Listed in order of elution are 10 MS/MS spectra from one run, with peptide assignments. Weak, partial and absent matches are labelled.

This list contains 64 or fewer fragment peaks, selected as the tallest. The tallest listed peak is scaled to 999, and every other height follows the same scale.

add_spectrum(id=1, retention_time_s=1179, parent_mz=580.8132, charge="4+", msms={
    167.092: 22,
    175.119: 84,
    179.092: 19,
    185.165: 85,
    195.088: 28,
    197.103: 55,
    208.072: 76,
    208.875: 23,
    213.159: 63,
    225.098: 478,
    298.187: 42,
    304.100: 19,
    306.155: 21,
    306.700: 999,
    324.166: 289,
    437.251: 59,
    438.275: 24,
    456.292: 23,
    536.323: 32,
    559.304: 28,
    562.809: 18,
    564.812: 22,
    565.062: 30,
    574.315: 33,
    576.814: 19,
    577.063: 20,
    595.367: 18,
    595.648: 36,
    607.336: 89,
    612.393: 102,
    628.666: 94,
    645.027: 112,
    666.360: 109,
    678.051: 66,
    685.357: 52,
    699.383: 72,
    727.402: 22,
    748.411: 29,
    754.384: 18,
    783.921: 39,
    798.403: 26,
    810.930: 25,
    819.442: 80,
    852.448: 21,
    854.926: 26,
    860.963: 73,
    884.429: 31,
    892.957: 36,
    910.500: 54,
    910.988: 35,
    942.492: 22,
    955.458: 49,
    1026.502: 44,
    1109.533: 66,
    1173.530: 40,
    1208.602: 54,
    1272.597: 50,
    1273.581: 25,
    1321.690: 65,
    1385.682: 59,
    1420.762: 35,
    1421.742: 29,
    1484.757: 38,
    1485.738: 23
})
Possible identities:
* SHVIVM[Oxidation]AATNRPNSVDPALRR, 0.99
Interpreted peaks:
* 175.119 = y_1
* 185.165 = internal VI-CO
* 197.103 = a_2
* 213.159 = internal VI
* 225.098 = b_2
* 298.187 = y_5-NH3^2
* 306.155 = b_3-H2O
* 306.700 = y_5^2
* 324.166 = b_3
* 437.251 = b_4
* 536.323 = b_5
* 562.809 = y_10^2
* 564.812 = p-CH4SO^4
* 565.062 = p-CH4SO^4 iso1
* 595.367 = y_5-NH3
* 595.648 = y_16^3
* 612.393 = y_5
* 628.666 = y_17^3
* 666.360 = y_18^3
* 699.383 = y_19^3
* 748.411 = y_13^2
* 754.384 = b_7
* 783.921 = y_14^2
* 810.930 = y_15-NH3^2
* 819.442 = y_15^2
* 854.926 = b_16^2
* 860.963 = y_16-CH4SO^2
* 892.957 = y_16^2
* 910.500 = y_17-CH4SO^2
* 942.492 = y_17^2

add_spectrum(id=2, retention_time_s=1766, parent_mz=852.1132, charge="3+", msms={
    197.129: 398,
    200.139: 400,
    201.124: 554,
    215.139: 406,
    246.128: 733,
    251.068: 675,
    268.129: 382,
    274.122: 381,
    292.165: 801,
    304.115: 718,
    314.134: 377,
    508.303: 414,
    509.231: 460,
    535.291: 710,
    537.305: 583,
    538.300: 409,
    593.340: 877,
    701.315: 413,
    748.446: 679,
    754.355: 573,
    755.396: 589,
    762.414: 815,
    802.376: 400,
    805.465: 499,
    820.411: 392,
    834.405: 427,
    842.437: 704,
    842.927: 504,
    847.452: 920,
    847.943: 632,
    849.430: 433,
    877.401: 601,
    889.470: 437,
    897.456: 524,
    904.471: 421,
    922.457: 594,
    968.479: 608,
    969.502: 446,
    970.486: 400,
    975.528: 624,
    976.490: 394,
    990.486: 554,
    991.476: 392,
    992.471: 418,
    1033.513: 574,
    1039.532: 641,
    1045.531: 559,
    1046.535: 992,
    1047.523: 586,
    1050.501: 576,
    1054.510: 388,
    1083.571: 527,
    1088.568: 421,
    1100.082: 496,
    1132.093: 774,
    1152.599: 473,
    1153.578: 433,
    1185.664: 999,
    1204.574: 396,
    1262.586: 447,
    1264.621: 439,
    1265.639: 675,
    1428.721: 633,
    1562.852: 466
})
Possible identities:
* YKPTDATTNPSLLLAASKM[Oxidation]PQYK, 0.90
Interpreted peaks:
* 292.165 = b_2
* 535.291 = y_4
* 889.470 = y_16^2
* 897.456 = y_7
* 968.479 = y_8
* 975.528 = y_18^2
* 992.471 = b_9
* 1039.532 = y_9
* 1083.571 = y_20^2
* 1132.093 = y_21^2
* 1152.599 = y_10
* 1562.852 = y_14

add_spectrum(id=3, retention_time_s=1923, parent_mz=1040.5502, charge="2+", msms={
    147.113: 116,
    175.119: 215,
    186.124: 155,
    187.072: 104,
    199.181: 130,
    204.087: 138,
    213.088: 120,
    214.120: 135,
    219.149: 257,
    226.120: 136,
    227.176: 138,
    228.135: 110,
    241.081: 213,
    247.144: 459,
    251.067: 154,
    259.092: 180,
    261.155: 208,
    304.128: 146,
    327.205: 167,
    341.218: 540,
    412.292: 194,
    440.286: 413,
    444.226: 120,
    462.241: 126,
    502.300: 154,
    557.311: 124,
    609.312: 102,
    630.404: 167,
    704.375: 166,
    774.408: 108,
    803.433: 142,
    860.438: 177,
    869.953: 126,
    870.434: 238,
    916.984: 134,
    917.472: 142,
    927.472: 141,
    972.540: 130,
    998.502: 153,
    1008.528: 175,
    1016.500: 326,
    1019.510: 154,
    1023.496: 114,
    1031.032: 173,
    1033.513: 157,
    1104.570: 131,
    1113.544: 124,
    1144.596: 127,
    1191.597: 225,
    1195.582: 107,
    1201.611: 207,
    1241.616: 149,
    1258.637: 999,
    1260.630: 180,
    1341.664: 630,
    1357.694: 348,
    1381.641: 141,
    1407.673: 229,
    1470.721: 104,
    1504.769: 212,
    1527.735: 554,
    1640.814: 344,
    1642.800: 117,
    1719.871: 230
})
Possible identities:
* IINVIGEPIDERGPVDTDK, 0.90
Interpreted peaks:
* 147.113 = y_1
* 199.181 = a_2
* 227.176 = b_2
* 327.205 = internal INV
* 341.218 = b_3
* 412.292 = a_4
* 440.286 = b_4
* 927.472 = y_17^2
* 1016.500 = y_9
* 1341.664 = y_12
* 1470.721 = y_13
* 1527.735 = y_14
* 1640.814 = y_15

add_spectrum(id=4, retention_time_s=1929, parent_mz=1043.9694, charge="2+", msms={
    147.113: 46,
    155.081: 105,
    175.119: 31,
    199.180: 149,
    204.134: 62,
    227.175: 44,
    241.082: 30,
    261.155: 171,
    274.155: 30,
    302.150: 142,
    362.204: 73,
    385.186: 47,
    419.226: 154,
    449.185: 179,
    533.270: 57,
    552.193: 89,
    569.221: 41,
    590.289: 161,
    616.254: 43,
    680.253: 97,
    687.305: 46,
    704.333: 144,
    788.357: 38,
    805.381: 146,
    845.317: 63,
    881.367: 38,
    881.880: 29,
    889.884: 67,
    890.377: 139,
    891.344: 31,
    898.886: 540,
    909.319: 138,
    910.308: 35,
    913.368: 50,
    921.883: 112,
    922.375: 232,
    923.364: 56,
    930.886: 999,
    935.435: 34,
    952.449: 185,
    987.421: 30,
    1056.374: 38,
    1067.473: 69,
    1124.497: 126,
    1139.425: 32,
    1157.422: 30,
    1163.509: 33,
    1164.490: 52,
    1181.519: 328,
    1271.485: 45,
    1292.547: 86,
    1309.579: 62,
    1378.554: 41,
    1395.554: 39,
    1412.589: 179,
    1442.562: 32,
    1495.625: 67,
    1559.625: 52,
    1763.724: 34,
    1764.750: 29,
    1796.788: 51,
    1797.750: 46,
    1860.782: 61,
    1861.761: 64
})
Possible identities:
* IIPGFM[+15.9949]CQGGDFTNGNGTGGK, 0.90
Interpreted peaks:
* 147.113 = y_1
* 155.081 = internal PG
* 199.180 = a_2
* 204.134 = y_2
* 227.175 = b_2
* 261.155 = y_3
* 302.150 = internal PGF
* 362.204 = y_4
* 419.226 = y_5
* 449.185 = internal PGFM[+15.9949]
* 533.270 = y_6
* 552.193 = internal PGFM[+15.9949]C
* 590.289 = y_7
* 680.253 = internal PGFM[+15.9949]CQ
* 687.305 = y_8-NH3
* 704.333 = y_8
* 788.357 = y_9-NH3
* 805.381 = y_9
* 898.886 = y_19-CH4SO^2
* 921.883 = y_19-H2O^2
* 922.375 = y_19-NH3^2
* 930.886 = y_19^2
* 952.449 = y_10
* 987.421 = y_20^2
* 1067.473 = y_11
* 1124.497 = y_12
* 1163.509 = y_13-H2O
* 1164.490 = y_13-NH3
* 1181.519 = y_13
* 1292.547 = y_14-NH3
* 1309.579 = y_14
* 1395.554 = y_15-NH3
* 1412.589 = y_15
* 1495.625 = y_16-CH4SO
* 1559.625 = y_16
* 1763.724 = y_18

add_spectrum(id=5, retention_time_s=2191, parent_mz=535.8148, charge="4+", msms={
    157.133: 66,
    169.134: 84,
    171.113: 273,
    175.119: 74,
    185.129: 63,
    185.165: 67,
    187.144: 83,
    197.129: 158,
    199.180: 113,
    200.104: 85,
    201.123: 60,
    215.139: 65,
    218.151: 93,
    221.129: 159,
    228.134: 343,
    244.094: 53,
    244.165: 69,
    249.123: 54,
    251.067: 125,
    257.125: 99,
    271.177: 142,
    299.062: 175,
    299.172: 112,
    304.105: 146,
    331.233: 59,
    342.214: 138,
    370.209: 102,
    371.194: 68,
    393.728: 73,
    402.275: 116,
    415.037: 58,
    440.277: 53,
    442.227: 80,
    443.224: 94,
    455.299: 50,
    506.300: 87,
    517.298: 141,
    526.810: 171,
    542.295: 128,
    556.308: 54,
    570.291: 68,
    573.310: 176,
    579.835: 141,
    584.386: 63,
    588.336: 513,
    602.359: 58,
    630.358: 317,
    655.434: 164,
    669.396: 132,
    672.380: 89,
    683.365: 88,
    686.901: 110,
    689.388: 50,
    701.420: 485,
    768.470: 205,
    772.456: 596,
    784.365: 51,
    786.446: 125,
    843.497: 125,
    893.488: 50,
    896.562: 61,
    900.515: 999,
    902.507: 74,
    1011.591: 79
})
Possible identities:
* ILKAGGEVITFDQLALRAPK, 0.90
Interpreted peaks:
* 169.134 = b_3-H2O^2
* 199.180 = a_2
* 244.165 = y_2
* 440.277 = y_8-NH3^2
* 506.300 = y_9^2
* 579.835 = y_10^2
* 584.386 = y_5
* 630.358 = y_11^2
* 669.396 = b_7
* 686.901 = y_12^2
* 768.470 = b_8
* 893.488 = y_17^2
* 896.562 = y_8
* 1011.591 = y_9

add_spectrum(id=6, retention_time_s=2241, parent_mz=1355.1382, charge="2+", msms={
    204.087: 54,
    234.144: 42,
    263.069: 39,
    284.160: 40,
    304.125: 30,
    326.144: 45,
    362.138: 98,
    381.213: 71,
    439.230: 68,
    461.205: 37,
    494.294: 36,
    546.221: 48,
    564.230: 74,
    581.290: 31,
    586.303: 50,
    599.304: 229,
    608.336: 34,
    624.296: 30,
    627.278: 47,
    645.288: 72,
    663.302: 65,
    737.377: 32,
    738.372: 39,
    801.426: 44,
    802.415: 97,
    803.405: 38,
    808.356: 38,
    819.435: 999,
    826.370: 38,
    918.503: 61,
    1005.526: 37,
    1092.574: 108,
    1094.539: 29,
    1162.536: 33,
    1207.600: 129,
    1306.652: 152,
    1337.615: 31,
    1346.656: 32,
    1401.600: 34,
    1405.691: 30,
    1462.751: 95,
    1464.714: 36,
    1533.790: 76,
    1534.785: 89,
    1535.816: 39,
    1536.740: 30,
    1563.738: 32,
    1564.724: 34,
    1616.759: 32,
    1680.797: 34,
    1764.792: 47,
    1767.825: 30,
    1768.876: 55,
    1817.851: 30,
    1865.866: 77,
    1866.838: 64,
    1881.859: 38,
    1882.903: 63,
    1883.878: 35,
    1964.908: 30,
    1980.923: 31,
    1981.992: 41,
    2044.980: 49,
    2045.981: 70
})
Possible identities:
* EM[Oxidation]IIELVTGSSNIGSGGGGGGFQGQGQR, 0.60
* GNDGFPGVTGDKGDTGATGPPGPRGDPGR, 0.10
* anything else, 0.30
Different peptides fit this precursor.
Interpreted peaks for the first candidate:
* 645.288 = y_15-NH3^2
* 1162.536 = y_13
* 1346.656 = p-NH3^2
* 1764.792 = y_20
* 1768.876 = b_20-CH4SO
* 1865.866 = y_21
* 1964.908 = y_22

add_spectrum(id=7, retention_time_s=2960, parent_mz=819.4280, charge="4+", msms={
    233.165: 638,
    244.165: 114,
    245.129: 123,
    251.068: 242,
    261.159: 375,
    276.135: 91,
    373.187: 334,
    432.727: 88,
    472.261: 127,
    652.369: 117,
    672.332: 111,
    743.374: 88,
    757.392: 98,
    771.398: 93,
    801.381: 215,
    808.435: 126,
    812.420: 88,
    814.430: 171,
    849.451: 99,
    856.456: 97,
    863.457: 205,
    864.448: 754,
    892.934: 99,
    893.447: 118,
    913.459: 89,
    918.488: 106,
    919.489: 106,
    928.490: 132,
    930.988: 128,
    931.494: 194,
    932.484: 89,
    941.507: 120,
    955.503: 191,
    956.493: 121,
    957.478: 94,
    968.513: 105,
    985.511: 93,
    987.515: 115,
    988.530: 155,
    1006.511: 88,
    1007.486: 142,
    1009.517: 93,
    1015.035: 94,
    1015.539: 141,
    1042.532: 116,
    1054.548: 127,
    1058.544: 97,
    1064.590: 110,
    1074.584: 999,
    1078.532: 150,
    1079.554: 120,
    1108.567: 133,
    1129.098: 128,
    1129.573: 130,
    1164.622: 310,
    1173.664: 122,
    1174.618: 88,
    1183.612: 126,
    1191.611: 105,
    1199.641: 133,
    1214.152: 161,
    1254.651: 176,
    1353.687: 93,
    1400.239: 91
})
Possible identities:
* FLSQPFQVAEVFTGHDGKLVPLPDTISGFK, 0.90
Interpreted peaks:
* 233.165 = a_2
* 245.129 = internal PF
* 261.159 = b_2
* 276.135 = internal FQ
* 373.187 = internal QPF
* 432.727 = y_8^2
* 652.369 = y_6
* 672.332 = internal PFQVAE
* 864.448 = y_8
* 941.507 = y_18^2
* 1015.035 = y_19^2
* 1015.539 = y_19^2 iso1
* 1042.532 = b_19-H2O^2
* 1074.584 = y_10
* 1129.098 = y_21^2
* 1129.573 = b_10-H2O
* 1164.622 = y_22^2
* 1173.664 = y_11
* 1214.152 = y_23^2
* 1353.687 = b_25-H2O^2
* 1400.239 = y_26^2

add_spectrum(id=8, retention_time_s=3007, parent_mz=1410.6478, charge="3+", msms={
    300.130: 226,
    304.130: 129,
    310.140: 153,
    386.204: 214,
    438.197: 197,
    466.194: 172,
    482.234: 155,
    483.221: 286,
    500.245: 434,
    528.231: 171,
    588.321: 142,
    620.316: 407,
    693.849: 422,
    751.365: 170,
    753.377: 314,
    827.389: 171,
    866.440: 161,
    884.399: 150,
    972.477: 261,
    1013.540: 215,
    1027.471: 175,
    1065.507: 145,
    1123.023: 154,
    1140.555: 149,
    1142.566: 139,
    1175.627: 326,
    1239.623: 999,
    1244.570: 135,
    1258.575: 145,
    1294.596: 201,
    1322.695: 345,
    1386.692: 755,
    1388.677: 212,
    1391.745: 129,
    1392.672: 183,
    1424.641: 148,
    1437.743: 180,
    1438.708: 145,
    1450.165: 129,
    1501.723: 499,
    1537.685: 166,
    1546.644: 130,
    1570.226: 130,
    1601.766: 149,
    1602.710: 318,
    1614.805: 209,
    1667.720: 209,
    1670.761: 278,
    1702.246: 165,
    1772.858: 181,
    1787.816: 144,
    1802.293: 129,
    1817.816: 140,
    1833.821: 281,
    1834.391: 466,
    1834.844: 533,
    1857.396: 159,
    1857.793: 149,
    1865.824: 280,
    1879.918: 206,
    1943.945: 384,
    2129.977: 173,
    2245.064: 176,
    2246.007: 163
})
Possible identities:
* SLGQNPTEAELQDM[Oxidation]INEVDADGNGTIDFPEFLTMM[Oxidation]ARK, 0.45
* SLGQNPTEAELQDM[Oxidation]INEVDADGNGTIDFPEFLTM[Oxidation]MARK, 0.45
The fragments leave the site open.
Interpreted peaks for the first candidate:
* 300.130 = internal GQN
* 386.204 = b_4
* 482.234 = b_5-H2O
* 483.221 = b_5-NH3
* 500.245 = b_5
* 528.231 = internal PTEAE
* 620.316 = y_10^2
* 693.849 = y_11^2
* 751.365 = y_12^2
* 753.377 = y_6
* 827.389 = b_8
* 972.477 = y_17^2
* 1013.540 = y_8
* 1027.471 = b_10
* 1065.507 = y_19^2
* 1123.023 = y_20^2
* 1140.555 = b_11
* 1142.566 = y_9
* 1175.627 = y_10-CH4SO
* 1239.623 = y_10
* 1322.695 = y_11-CH4SO
* 1386.692 = y_11
* 1501.723 = y_12
* 1614.805 = y_13
* 1772.858 = y_15
* 1943.945 = y_17
* 2129.977 = y_19

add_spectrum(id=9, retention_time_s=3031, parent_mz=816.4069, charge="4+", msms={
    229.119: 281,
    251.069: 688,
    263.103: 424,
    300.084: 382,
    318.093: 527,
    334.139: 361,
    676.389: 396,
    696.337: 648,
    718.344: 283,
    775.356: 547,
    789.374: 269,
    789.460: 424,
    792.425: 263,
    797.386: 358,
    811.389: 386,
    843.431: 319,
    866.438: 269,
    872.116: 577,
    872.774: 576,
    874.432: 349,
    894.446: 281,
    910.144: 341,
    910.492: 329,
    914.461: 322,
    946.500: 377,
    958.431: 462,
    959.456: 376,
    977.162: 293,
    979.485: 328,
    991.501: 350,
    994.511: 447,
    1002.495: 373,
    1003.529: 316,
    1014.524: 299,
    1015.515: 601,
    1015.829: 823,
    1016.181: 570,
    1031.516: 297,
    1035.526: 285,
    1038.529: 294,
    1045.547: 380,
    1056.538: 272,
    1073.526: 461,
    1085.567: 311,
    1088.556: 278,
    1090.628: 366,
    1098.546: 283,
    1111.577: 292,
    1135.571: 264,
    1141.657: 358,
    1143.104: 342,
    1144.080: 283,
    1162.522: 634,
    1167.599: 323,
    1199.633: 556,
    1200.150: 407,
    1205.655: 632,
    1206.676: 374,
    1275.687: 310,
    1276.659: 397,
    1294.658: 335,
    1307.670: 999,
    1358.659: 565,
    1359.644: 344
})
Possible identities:
* AFDDSISELDTLKEDSYKDSTLIM[Oxidation]QLLR, 0.90
Interpreted peaks:
* 300.084 = internal DDS-H2O
* 318.093 = internal DDS
* 334.139 = b_3
* 676.389 = y_5
* 718.344 = b_13^2
* 789.460 = y_6
* 792.425 = y_13^2
* 872.116 = y_22^3
* 914.461 = y_15^2
* 977.162 = y_25^3
* 1015.515 = y_26^3
* 1085.567 = y_18^2
* 1090.628 = y_9
* 1141.657 = y_10-CH4SO
* 1143.104 = y_19^2
* 1199.633 = y_20^2
* 1205.655 = y_10
* 1307.670 = y_22^2

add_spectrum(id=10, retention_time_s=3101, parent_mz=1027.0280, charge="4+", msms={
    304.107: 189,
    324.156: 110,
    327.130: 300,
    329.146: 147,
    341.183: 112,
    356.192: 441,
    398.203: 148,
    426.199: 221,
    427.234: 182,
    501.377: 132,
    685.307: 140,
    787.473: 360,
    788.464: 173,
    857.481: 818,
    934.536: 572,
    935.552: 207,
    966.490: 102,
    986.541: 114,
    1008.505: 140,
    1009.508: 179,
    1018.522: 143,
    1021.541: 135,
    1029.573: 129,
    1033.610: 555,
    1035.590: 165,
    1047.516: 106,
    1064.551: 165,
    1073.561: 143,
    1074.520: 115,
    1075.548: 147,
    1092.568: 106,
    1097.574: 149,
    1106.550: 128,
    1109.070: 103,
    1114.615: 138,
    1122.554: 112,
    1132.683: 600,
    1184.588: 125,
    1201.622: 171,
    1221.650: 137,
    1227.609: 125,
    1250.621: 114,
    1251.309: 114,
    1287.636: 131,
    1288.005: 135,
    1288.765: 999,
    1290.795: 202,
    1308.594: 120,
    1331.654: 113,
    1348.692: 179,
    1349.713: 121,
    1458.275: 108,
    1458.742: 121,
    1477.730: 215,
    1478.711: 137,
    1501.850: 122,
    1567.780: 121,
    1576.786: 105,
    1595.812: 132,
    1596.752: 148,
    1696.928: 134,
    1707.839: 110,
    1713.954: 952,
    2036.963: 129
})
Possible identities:
* NIQAEEMVEFSSGLKGMALNLEPDNVGVVVFGNDKLIK, 0.90
Interpreted peaks:
* 327.130 = internal PDN
* 329.146 = internal QAE
* 356.192 = b_3
* 426.199 = internal PDNV
* 427.234 = b_4
* 501.377 = y_4
* 685.307 = b_6
* 787.473 = y_7
* 857.481 = y_16^2
* 934.536 = y_8
* 1009.508 = b_19-H2O^2
* 1033.610 = y_9
* 1132.683 = y_10
* 1221.650 = y_23^2
* 1250.621 = y_35^3
* 1288.765 = y_12
* 1478.711 = b_28-NH3^2
* 1501.850 = y_14
* 1696.928 = y_16-NH3
* 1713.954 = y_16

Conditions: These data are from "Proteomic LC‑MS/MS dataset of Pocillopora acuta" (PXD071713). The origin of the sample is Pocillopora acuta. The sample: material: whole larvae (pool of 10); time: planula larva. Enzyme: trypsin. Instrument used: Q Exactive HF. Fragmentation used: HCD.